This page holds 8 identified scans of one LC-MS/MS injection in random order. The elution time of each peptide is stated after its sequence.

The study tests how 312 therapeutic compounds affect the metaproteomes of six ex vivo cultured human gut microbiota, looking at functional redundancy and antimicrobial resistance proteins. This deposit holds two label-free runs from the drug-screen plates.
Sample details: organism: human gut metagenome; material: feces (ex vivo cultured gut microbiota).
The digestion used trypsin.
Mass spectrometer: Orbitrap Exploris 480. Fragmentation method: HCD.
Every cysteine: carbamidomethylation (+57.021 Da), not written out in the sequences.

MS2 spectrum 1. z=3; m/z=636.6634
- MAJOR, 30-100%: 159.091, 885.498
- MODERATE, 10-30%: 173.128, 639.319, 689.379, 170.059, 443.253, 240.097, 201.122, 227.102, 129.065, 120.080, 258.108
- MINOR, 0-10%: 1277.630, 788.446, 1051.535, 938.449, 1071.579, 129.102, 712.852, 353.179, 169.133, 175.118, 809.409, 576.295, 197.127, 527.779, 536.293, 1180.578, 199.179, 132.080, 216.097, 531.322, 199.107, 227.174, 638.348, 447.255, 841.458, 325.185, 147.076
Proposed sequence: EQIIFPEIEYDKIDR (99%)
Peak annotations: 639.319: y(10)++ | 240.097: b(2)-H2O | 120.080: imm F | 258.108: b(2) | 1277.630: y(10) | 1051.535: y(8) | 938.449: y(7) | 712.852: y(11)++ | 353.179: b(3)-H2O | 175.118: y(1) | 809.409: y(6) | 1180.578: y(9) | 531.322: y(4)
Probably co-isolated: SIWPVLEQATK (2+), giving 201.122: b(2) | 447.255: y(4) | 576.295: y(5) | 689.379: y(6) | 788.446: y(7) | 885.498: y(8) | 1071.579: y(9)
Retention time: 43.1 min

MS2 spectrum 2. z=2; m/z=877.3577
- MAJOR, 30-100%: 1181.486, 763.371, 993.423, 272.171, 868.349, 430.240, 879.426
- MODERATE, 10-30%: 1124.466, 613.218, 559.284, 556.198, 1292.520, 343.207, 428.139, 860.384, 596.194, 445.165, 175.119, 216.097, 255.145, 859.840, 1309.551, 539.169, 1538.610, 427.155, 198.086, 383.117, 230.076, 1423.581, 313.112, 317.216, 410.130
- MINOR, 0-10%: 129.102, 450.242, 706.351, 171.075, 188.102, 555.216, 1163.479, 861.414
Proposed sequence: QSDNQGMDDGFESAPR (99%)
Peak annotations: 1181.486: y(11) | 763.371: y(7) | 993.423: y(9) | 272.171: y(2) | 868.349: parent-H2O++ | 430.240: y(4) | 1124.466: y(10) | 613.218: b(6)-NH3 | 559.284: y(5) | 556.198: b(5)-NH3 | 1292.520: y(12)-NH3 | 343.207: y(3) | 428.139: b(4)-NH3 | 860.384: y(8)-H2O | 445.165: b(4) | 175.119: y(1) | 216.097: b(2) | 255.145: y(2)-NH3 | 1309.551: y(12) | 1538.610: y(14) | 427.155: b(4)-H2O | 198.086: b(2)-H2O | 230.076: int. DN | 1423.581: y(13) | 313.112: b(3)-H2O | 706.351: y(6) | 188.102: a(2) | 555.216: b(5)-H2O | 1163.479: y(11)-H2O
Retention time: 22.1 min

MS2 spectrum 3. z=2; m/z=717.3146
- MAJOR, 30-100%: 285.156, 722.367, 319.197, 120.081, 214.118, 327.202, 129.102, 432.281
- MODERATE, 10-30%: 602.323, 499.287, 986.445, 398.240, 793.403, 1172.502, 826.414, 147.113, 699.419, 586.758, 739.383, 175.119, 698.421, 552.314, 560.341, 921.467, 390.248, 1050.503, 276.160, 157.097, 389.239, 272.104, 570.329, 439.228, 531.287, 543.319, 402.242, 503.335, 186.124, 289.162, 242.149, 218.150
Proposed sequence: FNGECSHAEINR (99%)
Peak annotations: 120.081: imm F | 602.323: y(5) | 986.445: y(8) | 1172.502: y(10) | 826.414: y(7) | 586.758: y(10)++ | 739.383: y(6) | 175.119: y(1) | 531.287: y(4) | 402.242: y(3) | 289.162: y(2)
Retention time: 13.3 min

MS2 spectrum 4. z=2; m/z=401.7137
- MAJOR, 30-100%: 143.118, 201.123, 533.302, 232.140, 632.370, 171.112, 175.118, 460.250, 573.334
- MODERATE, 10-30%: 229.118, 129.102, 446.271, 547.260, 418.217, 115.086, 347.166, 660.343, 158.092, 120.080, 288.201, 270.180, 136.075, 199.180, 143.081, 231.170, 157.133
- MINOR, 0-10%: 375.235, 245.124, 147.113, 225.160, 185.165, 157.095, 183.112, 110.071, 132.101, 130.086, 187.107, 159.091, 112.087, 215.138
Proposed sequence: AALEGWR (95%)
Peak annotations: 175.118: y(1) | 547.260: y(4) | 418.217: y(3) | 115.086: a(2) | 660.343: y(5) | 158.092: y(1)-NH3 | 143.081: b(2) | 159.091: imm W | 112.087: imm R-NH3
Retention time: 23.8 min

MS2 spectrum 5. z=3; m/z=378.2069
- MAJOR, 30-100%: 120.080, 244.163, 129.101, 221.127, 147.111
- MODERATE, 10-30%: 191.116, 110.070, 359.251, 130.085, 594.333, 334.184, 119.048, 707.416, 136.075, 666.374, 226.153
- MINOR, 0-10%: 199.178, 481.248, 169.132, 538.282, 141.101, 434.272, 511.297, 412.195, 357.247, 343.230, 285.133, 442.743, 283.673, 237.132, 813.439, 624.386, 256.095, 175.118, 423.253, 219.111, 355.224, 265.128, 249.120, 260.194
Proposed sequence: TFAFKDYLK (99%)
Peak annotations: 120.080: imm F | 129.101: y(1)-H2O | 221.127: a(2) | 147.111: y(1) | 130.085: y(1)-NH3 | 136.075: imm Y | 666.374: y(5) | 538.282: y(4) | 442.743: y(7)++ | 813.439: y(6) | 423.253: y(3) | 249.120: b(2) | 260.194: y(2)
Retention time: 36.2 min

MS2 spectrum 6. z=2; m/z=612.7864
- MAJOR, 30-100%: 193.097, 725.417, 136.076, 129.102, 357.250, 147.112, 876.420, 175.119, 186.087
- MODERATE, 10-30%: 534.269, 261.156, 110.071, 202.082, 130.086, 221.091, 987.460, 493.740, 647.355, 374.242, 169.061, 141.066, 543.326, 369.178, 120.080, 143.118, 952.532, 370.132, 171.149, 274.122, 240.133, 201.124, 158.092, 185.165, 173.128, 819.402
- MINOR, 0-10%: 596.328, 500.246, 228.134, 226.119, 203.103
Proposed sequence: GYQGGDICLNK (99%)
Peak annotations: 193.097: a(2) | 136.076: imm Y | 129.102: y(1)-H2O | 147.112: y(1) | 876.420: y(8) | 186.087: int. QG | 534.269: y(4) | 261.156: y(2) | 130.086: y(1)-NH3 | 221.091: b(2) | 987.460: y(9)-NH3 | 493.740: y(9)-H2O++ | 647.355: y(5) | 374.242: y(3) | 274.122: int. IC | 158.092: int. QG-CO | 819.402: y(7) | 228.134: int. LN
Retention time: 21.3 min

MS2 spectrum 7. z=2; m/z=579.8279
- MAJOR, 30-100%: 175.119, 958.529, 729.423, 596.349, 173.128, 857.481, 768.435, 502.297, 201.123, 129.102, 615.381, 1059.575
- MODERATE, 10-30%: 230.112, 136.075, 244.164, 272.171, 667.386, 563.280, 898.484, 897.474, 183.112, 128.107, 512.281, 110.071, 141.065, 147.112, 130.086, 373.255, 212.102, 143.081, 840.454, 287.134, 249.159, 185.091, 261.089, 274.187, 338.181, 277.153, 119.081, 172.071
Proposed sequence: VTTQNLEVVR (99%)
Peak annotations: 175.119: y(1) | 958.529: y(8) | 729.423: y(6) | 173.128: a(2) | 857.481: y(7) | 502.297: y(4) | 201.123: b(2) | 615.381: y(5) | 1059.575: y(9) | 230.112: int. TQ | 183.112: b(2)-H2O | 373.255: y(3) | 212.102: int. TQ-H2O | 840.454: y(7)-NH3 | 274.187: y(2)
Probably co-isolated: GAMETAPNIPR (2+), giving 272.171: y(2) | 596.349: y(5) | 667.386: y(6) | 768.435: y(7) | 897.474: y(8)
Retention time: 22.3 min

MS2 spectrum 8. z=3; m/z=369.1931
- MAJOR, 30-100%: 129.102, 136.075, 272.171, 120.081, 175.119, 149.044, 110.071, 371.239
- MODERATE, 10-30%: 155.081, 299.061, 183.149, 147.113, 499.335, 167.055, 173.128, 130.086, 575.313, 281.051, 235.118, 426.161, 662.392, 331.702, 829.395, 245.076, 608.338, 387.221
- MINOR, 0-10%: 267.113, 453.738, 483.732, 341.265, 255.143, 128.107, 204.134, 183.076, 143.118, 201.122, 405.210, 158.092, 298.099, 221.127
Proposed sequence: QADEYKVPR (99%)
Peak annotations: 136.075: imm Y | 272.171: y(2) | 175.119: y(1) | 371.239: y(3) | 499.335: y(4) | 426.161: b(4)-H2O | 662.392: y(5) | 331.702: y(5)++ | 387.221: y(6)-H2O++ | 453.738: y(7)++ | 255.143: y(2)-NH3 | 183.076: b(2)-NH3 | 158.092: y(1)-NH3 | 298.099: b(3)-NH3
Retention time: 14.2 min